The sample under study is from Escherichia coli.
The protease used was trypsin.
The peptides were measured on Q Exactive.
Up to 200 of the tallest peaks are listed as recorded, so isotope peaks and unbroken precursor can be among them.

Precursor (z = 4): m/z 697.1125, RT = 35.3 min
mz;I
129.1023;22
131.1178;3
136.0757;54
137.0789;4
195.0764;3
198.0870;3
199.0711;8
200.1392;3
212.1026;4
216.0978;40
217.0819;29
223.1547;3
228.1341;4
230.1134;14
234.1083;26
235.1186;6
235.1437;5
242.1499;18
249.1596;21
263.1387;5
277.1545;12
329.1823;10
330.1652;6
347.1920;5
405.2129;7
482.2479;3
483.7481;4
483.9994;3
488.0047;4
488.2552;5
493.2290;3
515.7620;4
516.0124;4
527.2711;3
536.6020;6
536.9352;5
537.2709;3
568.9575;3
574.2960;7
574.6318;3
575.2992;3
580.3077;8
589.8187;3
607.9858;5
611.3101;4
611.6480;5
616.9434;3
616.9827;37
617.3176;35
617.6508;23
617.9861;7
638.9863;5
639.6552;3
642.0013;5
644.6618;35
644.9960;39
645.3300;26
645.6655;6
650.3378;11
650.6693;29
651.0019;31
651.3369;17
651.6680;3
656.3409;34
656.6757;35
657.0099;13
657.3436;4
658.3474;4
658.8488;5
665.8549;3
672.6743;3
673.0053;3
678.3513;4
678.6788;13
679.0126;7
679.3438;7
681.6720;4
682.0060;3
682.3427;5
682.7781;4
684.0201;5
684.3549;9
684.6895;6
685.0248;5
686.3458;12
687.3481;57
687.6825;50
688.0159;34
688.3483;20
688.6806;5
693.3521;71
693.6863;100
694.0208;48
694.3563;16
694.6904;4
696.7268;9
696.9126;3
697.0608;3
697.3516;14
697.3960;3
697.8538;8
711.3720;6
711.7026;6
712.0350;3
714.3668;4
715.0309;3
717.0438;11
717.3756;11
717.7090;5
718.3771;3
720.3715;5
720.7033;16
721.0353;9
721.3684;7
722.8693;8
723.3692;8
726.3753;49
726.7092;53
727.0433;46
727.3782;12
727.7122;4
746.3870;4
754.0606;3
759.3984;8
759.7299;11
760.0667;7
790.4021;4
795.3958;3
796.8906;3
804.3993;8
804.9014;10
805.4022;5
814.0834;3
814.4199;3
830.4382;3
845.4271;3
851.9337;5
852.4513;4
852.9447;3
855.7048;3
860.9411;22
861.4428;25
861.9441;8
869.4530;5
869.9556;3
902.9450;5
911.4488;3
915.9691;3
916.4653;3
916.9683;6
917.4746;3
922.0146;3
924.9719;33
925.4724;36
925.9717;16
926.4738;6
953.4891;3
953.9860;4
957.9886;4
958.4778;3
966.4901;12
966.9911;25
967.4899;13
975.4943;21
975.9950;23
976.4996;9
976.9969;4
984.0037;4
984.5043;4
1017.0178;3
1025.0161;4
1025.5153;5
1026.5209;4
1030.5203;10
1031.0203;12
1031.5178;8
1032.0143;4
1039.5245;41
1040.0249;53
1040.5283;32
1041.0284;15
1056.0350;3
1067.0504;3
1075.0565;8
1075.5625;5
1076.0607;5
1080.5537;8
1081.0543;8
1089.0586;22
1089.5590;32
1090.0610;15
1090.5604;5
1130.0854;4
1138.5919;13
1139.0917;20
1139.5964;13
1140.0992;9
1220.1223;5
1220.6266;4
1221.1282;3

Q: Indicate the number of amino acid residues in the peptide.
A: 26 residues in total.

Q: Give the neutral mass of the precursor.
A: It is 2784.421 Da, since (m/z − 1.00728) × 4 gives that value.

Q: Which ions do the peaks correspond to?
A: 136.0757 -> immonium Y, 137.0789 -> immonium Y isotope, 200.1392 -> internal-QV-CO, 212.1026 -> internal-QT-H2O, 216.0978 -> y2-H2O, 217.0819 -> y2-NH3, 228.1341 -> internal-QV, 230.1134 -> internal-QT, 234.1083 -> y2, 235.1437 -> internal-VY-CO, 242.1499 -> internal-LQ, 263.1387 -> internal-VY, 277.1545 -> b7-H2O++, 329.1823 -> y3-H2O, 330.1652 -> y3-NH3, 347.1920 -> y3, 405.2129 -> internal-YLQ, 482.2479 -> b15+++, 493.2290 -> y4-NH3, 536.6020 -> b16+++, 536.9352 -> b16+++ isotope, 537.2709 -> b16+++ 2nd isotope, 574.2960 -> b17+++, 574.6318 -> b17+++ isotope, 589.8187 -> b13++, 616.9827 -> b18+++, 617.3176 -> b18+++ isotope, 617.6508 -> b18+++ 2nd isotope, 617.9861 -> b18+++ 3rd isotope, 650.6693 -> b19+++, 651.0019 -> b19+++ isotope, 651.3369 -> b19+++ 2nd isotope, 651.6680 -> b19+++ 3rd isotope, 658.3474 -> b14++, 658.8488 -> b14++ isotope, 686.3458 -> b8, 693.3521 -> b20+++, 693.6863 -> b20+++ isotope, 694.0208 -> b20+++ 2nd isotope, 694.3563 -> b20+++ 3rd isotope, 722.8693 -> b15++, 723.3692 -> b15++ isotope, 726.3753 -> b21+++, 726.7092 -> b21+++ isotope, 727.0433 -> b21+++ 2nd isotope, 727.3782 -> b21+++ 3rd isotope, 759.3984 -> b22+++, 759.7299 -> b22+++ isotope, 760.0667 -> b22+++ 2nd isotope, 795.3958 -> b16-H2O++, 804.3993 -> b16++, 804.9014 -> b16++ isotope, 805.4022 -> b16++ 2nd isotope, 851.9337 -> b17-H2O++, 860.9411 -> b17++, 861.4428 -> b17++ isotope, 861.9441 -> b17++ 2nd isotope, 915.9691 -> b18-H2O++, 916.4653 -> b18-H2O++ isotope, 916.9683 -> b18-H2O++ 2nd isotope, 917.4746 -> b18-H2O++ 3rd isotope, 924.9719 -> b18++, 925.4724 -> b18++ isotope, 925.9717 -> b18++ 2nd isotope, 926.4738 -> b18++ 3rd isotope, 957.9886 -> y16++, 966.4901 -> b19-H2O++, 966.9911 -> b19-H2O++ isotope, 967.4899 -> b19-H2O++ 2nd isotope, 975.4943 -> b19++, 975.9950 -> b19++ isotope, 976.4996 -> b19++ 2nd isotope, 976.9969 -> b19++ 3rd isotope, 1030.5203 -> b20-H2O++, 1031.0203 -> b20-H2O++ isotope, 1031.5178 -> b20-H2O++ 2nd isotope, 1032.0143 -> b20-H2O++ 3rd isotope, 1039.5245 -> b20++, 1040.0249 -> b20++ isotope, 1040.5283 -> b20++ 2nd isotope, 1041.0284 -> b20++ 3rd isotope, 1080.5537 -> b21-NH3++, 1081.0543 -> b21-NH3++ isotope, 1089.0586 -> b21++, 1089.5590 -> b21++ isotope, 1090.0610 -> b21++ 2nd isotope, 1090.5604 -> b21++ 3rd isotope, 1130.0854 -> b22-NH3++, 1138.5919 -> b22++, 1139.0917 -> b22++ isotope, 1139.5964 -> b22++ 2nd isotope, 1140.0992 -> b22++ 3rd isotope, 1220.1223 -> b23++, 1220.6266 -> b23++ isotope, 1221.1282 -> b23++ 2nd isotope

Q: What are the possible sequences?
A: KSGIGGADGKHGLHEYLQTQVVYLQS (98%)

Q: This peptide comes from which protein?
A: Lactaldehyde dehydrogenase (aldA, P25553), residues 454 to 479.

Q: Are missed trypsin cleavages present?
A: Missed cleavage count: 2; located after K1 and K10.